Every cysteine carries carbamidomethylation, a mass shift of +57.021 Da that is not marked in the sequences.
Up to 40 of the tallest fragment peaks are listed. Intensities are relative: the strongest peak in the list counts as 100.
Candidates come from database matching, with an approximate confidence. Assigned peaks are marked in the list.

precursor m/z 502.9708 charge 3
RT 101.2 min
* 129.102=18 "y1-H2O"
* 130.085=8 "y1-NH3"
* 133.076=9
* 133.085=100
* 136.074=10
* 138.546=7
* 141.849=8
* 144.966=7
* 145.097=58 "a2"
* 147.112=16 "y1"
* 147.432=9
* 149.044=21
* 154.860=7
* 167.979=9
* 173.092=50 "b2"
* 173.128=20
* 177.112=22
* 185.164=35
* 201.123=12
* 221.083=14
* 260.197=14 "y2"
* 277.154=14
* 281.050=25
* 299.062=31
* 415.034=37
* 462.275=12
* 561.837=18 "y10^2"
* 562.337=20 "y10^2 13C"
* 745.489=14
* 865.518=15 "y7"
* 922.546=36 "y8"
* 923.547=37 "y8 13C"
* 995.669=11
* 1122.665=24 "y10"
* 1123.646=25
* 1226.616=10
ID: TAVISIGNQLLHLK
Probability: 90%
PTMs: none; Explained intensity: 40%; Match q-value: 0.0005; Protein match: Nesprin-2 (SYNE2, Q8WXH0); Species: Homo sapiens

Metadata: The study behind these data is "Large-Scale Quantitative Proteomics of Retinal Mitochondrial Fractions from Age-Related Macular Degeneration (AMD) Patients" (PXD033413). The analysed material came from Homo sapiens. Experimental condition: material: retinal pigment epithelium, organelle-enriched fraction; clinical group: early AMD (Minnesota Grading System stage 2). Proteolysis: trypsin. Instrument used: Orbitrap Fusion Lumos.